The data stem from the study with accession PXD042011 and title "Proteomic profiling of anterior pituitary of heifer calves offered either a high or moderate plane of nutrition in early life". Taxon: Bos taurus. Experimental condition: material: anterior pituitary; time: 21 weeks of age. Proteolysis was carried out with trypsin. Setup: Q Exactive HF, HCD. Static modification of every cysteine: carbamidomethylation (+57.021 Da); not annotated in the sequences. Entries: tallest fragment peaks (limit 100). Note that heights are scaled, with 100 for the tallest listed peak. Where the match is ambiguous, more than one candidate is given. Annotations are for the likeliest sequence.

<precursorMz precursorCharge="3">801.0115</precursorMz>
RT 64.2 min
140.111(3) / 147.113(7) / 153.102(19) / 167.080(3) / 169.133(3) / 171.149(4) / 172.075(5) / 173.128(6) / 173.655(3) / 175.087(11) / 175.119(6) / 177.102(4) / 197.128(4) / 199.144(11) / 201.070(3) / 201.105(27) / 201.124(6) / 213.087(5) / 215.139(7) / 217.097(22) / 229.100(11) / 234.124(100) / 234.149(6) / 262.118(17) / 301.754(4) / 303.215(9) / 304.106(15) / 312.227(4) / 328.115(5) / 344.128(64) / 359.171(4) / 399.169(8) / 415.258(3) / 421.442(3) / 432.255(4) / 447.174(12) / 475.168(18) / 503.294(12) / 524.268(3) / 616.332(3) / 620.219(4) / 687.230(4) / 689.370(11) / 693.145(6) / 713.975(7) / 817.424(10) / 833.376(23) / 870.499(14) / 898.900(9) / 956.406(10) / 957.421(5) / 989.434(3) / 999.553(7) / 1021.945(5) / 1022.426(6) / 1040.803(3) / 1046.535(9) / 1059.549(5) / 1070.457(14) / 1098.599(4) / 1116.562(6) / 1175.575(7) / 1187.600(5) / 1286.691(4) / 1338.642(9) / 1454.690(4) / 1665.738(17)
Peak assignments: 147.113 y1 +K; 303.215 y2 +R; 432.255 y3 +E; 503.294 y4 +A; 689.370 y5 +W; 817.424 y6 +Q; 1046.535 y8 +TQ; 1175.575 y9 +E; 1338.642 y10 +Y; 1665.738 y13 +PDD; 833.376 y13^2; 898.900 y14^2 +M; 956.406 y15^2 +D; 1070.457 y17^2 +PM; 713.975 y17^3; 262.118 b2 +NF; 359.171 b3 +P; 234.124 a2; 201.105 int PM-CO; 213.087 int PD; 229.100 int PM; 328.115 int PDD; 344.128 int PMD; 475.168 int PMDM; 620.219 int PDDYE
Leading candidate: NFPMDMPDDYETQQWAERK, 0.99
Calculated monoisotopic mass: 2400.0151 Da; Precursor error: -1.0 ppm; Matched intensity: 61%; Bond coverage: 14 of 18; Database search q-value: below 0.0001; From protein: Secretogranin-2 (SCG2, P20616); Location: 141-159; Species: Bos taurus; Measured neutral mass: 2400.013 Da